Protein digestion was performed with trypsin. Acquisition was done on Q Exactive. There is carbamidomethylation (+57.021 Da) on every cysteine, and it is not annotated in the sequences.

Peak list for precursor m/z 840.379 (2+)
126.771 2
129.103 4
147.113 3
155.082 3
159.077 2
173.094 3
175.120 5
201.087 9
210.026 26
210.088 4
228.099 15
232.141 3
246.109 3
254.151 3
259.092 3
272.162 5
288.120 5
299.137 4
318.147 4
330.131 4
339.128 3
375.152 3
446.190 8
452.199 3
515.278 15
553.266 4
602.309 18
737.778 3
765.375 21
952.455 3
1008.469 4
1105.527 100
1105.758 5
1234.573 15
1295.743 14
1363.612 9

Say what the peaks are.
y1: 175.120
y2: 232.141
y4: 515.278
y5: 602.309
y6: 765.375
y8: 1008.469
y9: 1105.527
y9++: 553.266
y10: 1234.573
y11: 1363.612
b2: 159.077
b3: 246.109
b5: 446.190
b3-H2O: 228.099
b4-H2O: 299.137
internal PG: 155.082
internal AE-CO: 173.094
internal AE: 201.087
internal EE: 259.092
internal SAE: 288.120
internal AEE: 330.131
internal SSAE: 375.152

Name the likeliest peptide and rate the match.
1. ASSAEEPGWYSPWGR (0.99)

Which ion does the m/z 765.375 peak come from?
The ion y6 gives the peak at m/z 765.375; it corresponds to the last 6 residues (YSPWGR), charge 1+.